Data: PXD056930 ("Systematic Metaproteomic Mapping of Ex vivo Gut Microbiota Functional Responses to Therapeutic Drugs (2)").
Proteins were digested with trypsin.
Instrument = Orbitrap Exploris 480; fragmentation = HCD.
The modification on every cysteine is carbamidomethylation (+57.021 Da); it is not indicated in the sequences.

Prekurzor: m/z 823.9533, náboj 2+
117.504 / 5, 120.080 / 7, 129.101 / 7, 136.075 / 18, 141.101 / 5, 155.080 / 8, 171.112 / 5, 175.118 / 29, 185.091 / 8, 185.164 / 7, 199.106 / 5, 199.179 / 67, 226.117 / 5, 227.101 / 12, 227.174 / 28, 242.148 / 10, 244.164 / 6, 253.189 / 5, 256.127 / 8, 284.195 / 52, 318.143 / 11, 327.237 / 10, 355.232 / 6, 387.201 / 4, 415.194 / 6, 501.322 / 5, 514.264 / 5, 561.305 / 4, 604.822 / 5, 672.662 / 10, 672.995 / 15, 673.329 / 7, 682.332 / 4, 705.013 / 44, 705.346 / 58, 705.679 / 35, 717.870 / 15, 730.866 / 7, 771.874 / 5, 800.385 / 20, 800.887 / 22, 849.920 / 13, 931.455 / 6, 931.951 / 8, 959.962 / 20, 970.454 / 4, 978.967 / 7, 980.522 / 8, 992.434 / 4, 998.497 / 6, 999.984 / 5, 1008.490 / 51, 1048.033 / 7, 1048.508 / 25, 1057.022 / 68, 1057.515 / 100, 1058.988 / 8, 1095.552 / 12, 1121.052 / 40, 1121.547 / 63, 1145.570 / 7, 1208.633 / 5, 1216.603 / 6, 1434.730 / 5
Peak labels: y1 = 175.12, y13++ = 717.87, y10 = 1095.55, y9 = 980.52, a2 = 185.16, F immonium = 120.08, y13 = 1434.73, y11 = 1208.63, y11++ = 604.82, y6 = 682.33
ID: VLPELN(+0.98)GKLTGMAFR - likely; or VIPELN(+0.98)GKLTGMAFR - unlikely
Observed mass: 1645.892 Da